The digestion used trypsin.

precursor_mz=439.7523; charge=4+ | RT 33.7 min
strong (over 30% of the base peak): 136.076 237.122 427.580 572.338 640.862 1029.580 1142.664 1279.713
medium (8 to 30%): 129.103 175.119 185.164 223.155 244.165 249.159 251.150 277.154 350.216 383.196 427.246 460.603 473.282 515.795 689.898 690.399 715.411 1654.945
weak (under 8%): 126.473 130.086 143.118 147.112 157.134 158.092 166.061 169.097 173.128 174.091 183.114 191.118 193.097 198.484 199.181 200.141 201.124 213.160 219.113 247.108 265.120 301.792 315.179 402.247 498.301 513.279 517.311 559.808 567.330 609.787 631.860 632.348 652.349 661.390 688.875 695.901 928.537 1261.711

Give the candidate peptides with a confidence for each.
- TYLVHLTGRPTTQLR - 99%

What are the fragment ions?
{"237.122": "a2", "1142.664": "y10", "1279.713": "y11", "1029.580": "y9", "136.076": "Imm-Y", "249.159": "internal YL-CO", "175.119": "y1", "427.246": "y11+++", "185.164": "internal LV-CO", "715.411": "y6", "1654.945": "y14", "350.216": "internal LVH", "277.154": "internal YL", "251.150": "internal HL", "689.898": "y12++", "223.155": "internal HL-CO", "1261.711": "y11-H2O", "265.120": "b2", "213.160": "internal LV", "928.537": "y8", "315.179": "internal TGR", "247.108": "b2-H2O", "158.092": "y1-NH3", "513.279": "internal YLVH", "631.860": "y11-NH3++", "517.311": "y4"}

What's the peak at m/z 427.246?
m/z 427.246 is y11+++: the last 11 residues (HLTGRPTTQLR), charge 3+.

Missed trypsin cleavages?
No missed sites.